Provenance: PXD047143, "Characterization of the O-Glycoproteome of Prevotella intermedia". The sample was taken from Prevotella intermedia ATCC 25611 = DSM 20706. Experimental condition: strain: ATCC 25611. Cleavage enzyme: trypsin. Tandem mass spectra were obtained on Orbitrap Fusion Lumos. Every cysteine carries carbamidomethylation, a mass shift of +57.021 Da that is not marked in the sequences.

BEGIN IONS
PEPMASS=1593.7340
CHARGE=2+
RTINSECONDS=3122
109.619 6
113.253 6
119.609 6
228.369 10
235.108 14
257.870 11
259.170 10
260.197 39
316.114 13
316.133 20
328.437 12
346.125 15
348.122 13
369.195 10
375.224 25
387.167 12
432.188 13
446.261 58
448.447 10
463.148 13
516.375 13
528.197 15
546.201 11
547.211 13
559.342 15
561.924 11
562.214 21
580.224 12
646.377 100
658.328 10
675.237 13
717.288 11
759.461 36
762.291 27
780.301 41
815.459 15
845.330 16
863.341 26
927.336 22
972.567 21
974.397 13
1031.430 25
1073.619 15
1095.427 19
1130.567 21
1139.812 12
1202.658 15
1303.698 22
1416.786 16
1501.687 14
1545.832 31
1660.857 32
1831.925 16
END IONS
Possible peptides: {"YAETDEAM(ox)PAPYGNN(deam)ELTETNVISIADLK": "95%"}
Elemental formula: C137H212N32O53S; Residues whose order the peaks leave open: Y1-A2, E3-D5, E6-A7, P9-A10, P11-Y12, G13-N14, N21-V22, L28-K29
Labelled peaks: y2 +LK at 260.197, y3 +D at 375.224, y4 +A at 446.261, y5 +I at 559.342, y6 +S at 646.377, y7 +I at 759.461, y9 +NV at 972.567, y10 +T at 1073.619, y11 +E at 1202.658, y12 +T at 1303.698, y13 +L at 1416.786, y14 +E at 1545.832, y15 +N(deam) at 1660.857, y17 +GN at 1831.925, y21(2+) at 1130.567, b2 +YA at 235.108, b5 +ETD at 580.224, b7 +EA at 780.301, b8 +M(ox) at 927.336, b10 +PA at 1095.427, b5-H2O at 562.214, b7-H2O at 762.291, b8-CH4SO at 863.341, b10-CH4SO at 1031.430, internal DEA at 316.114, internal AM(ox)P at 316.133, internal ETD at 346.125, internal EAM(ox) at 348.122, internal AM(ox)PA at 387.167, internal PYGN at 432.188, internal DEAM(ox) at 463.148, internal PYGNN(deam) at 547.211